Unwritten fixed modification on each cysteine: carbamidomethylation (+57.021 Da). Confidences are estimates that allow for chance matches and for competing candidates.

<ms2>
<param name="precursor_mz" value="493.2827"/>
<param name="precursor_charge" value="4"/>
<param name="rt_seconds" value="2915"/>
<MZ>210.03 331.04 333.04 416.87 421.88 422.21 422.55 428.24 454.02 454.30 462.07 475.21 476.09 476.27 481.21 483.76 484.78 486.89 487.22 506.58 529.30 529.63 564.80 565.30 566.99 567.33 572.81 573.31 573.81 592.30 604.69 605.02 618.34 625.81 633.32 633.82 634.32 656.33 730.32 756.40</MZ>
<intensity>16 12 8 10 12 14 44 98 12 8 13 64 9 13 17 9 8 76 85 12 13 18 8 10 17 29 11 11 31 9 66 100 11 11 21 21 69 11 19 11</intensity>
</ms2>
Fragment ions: 529.30: y14³⁺, 566.99: y15³⁺, 604.69: y16³⁺, 529.63: y14³⁺ 13C, 567.33: y15³⁺ 13C, 605.02: y16³⁺ 13C
Proposed sequence: SALIMNPVVESDKKRAVL
ID confidence: 60%
Neutral mass: 1969.102 Da

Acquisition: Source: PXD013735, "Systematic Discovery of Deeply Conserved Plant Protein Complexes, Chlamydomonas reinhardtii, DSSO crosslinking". The biological material was derived from Chlamydomonas reinhardtii. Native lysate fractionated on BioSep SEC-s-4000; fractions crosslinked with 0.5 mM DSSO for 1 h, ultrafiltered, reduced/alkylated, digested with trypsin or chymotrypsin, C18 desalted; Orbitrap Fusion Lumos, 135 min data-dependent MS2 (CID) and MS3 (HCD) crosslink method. Enzyme used for proteolysis: chymotrypsin. Tandem mass spectra were obtained on Orbitrap Fusion Lumos by means of CID fragmentation.